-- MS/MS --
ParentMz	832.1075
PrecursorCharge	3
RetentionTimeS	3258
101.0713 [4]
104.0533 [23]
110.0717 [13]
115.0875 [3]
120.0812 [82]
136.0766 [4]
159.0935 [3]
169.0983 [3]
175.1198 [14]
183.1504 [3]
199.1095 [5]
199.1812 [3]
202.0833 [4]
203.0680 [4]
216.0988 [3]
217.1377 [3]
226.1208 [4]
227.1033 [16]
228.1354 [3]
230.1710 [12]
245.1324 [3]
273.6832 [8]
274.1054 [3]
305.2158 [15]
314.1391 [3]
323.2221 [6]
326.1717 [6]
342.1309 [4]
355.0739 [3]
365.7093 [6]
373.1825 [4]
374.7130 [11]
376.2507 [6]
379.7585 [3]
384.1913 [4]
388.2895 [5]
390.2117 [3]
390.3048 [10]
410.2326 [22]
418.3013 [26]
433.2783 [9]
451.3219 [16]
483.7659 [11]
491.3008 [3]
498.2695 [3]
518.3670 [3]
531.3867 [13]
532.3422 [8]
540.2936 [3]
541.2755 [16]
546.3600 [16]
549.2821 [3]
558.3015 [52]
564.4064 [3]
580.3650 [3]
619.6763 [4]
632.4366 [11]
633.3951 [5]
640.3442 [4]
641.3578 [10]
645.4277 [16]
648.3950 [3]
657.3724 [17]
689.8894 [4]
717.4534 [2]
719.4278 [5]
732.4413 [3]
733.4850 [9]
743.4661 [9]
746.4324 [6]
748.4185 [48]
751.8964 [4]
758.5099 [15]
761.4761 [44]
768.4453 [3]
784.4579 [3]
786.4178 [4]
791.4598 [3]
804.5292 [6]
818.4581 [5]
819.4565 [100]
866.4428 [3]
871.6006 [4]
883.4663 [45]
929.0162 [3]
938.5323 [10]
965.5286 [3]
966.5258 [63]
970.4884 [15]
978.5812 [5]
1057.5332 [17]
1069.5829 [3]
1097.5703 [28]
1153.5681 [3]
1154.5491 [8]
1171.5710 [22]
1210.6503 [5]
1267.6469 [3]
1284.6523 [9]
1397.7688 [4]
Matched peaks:
y1 +R	175.1198
y3 +SQ	390.2117
y5 +PA	558.3015
y6 +V	657.3724
y7 +E	786.4178
y8 +P	883.4663
y10 +SS	1057.5332
y11 +N	1171.5710
y12 +L	1284.6523
b1 +[TMTpro]-A	376.2507
b2 +G	433.2783
b3 +L	546.3600
b4 +S	633.3951
b5 +D	748.4185
b6 +A	819.4565
b7 +F	966.5258
b8 +M	1097.5703
b9 +I	1210.6503
y3-NH3	373.1825
y5-H2O	540.2936
y5-NH3	541.2755
y6-NH3	640.3442
y8-NH3	866.4428
y11-H2O	1153.5681
y11-NH3	1154.5491
a3	518.3670
a6	791.4598
a7	938.5323
int(PA)	169.0983
int(PE-CO)	199.1095
int(NS)	202.0833
int(SD)	203.0680
int(SQ)	216.0988
int(MI-CO)	217.1377
int(PE)	227.1033
int(LN)	228.1354
int(MI)	245.1324
int(SDA)	274.1054
int(PEV)	326.1717
int(PASQ)	384.1913
imm. Q	101.0713
imm. M	104.0533
imm. F	120.0812
intact tag	305.2158
Leading candidate: [TMTpro]-AGLSDAFMILNSSPEVPASQR
Estimated confidence: very high, 99%
Mods: a TMTpro tag on the N-terminus
Calculated mass: 2493.2858 Da
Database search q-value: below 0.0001
Protein: Plexin domain-containing protein 1 (Plxdc1, Q91ZV7)
Position in protein: 255-275
Species: Mus musculus

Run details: The sample material stems from Mus musculus. The sample: material: medial prefrontal cortex. Protease used: trypsin. MS instrument: Orbitrap Fusion Lumos.